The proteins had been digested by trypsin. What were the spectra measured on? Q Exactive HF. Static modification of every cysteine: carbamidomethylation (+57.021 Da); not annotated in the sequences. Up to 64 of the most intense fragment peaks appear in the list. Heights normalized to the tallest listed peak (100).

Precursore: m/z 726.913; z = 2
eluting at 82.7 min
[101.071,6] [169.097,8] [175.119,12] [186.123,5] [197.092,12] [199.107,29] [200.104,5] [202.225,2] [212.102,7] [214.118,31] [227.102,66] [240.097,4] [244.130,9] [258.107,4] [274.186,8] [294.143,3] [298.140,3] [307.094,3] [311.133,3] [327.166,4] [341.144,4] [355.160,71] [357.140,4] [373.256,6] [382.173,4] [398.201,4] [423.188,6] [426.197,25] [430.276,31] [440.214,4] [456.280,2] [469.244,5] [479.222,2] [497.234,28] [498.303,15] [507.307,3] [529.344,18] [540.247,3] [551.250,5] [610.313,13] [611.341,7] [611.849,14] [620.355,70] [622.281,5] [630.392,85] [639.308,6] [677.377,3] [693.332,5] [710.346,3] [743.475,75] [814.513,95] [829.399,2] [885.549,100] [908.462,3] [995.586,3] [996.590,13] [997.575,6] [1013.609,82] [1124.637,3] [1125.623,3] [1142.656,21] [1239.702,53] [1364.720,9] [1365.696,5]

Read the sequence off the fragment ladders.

Precursor record: m/z 726.913 | charge 2+ | neutral mass 1451.811 Da.

Reading from the C-terminal end, the y series starts at water plus a proton (19.018):
y1 175.119: +156.101 = R
y2 274.186: +99.067 = V
y3 373.256: +99.070 = V
y4 430.276: +57.020 = G
y5 529.344: +99.068 = V
y6 630.392: +101.048 = T
y7 743.475: +113.083 = L/I
y8 814.513: +71.038 = A
y9 885.549: +71.036 = A
y10 1013.609: +128.060 = Q
y11 1142.656: +129.047 = E
y12 1239.702: +97.046 = P
From the final y ion to the full peptide (MH+): 213.12 = maybe G + R, or N + V; order not shown

The b ladder begins at 1.007 (a proton) and is read from the N-terminus:
b2 214.118: +213.111 = maybe G + R, or N + V; order not shown
b4 440.214: +226.096 = maybe E + P; order not shown
b6 639.308: +199.094 = maybe A + Q; order not shown
b7 710.346: +71.038 = A

Partial sequence: [213.111 Da]PEQAALTVGVVR. Mass does not tell L from I, so L stands for either.

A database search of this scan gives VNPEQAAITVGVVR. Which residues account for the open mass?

The gap of 213.111 is VN, calculated 213.111.
Calculated mass 1451.810 Da; observed 1451.811 Da.

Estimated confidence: 0.99
Fragment annotation:
m/z 101.071: Q immonium
m/z 175.119: y1
m/z 186.123: a2
m/z 197.092: b2-NH3
m/z 199.107: int PE-CO
m/z 200.104: int QA
m/z 212.102: int NP
m/z 214.118: b2
m/z 227.102: int PE
m/z 240.097: int EQ-H2O
m/z 258.107: int EQ
m/z 274.186: y2
m/z 294.143: b3-NH3
m/z 341.144: int NPE
m/z 355.160: int PEQ
m/z 373.256: y3
m/z 423.188: b4-NH3
m/z 426.197: int PEQA
m/z 430.276: y4
m/z 440.214: b4
m/z 497.234: int PEQAA
m/z 498.303: y10-H2O++
m/z 507.307: y10++
m/z 529.344: y5
m/z 551.250: b5-NH3
m/z 610.313: int PEQAAI
m/z 620.355: y12++
m/z 622.281: b6-NH3
m/z 630.392: y6
m/z 639.308: b6
m/z 677.377: y13++
m/z 710.346: b7
m/z 743.475: y7
m/z 814.513: y8
m/z 885.549: y9
m/z 996.590: y10-NH3
m/z 1013.609: y10
m/z 1124.637: y11-H2O
m/z 1125.623: y11-NH3
m/z 1142.656: y11
m/z 1239.702: y12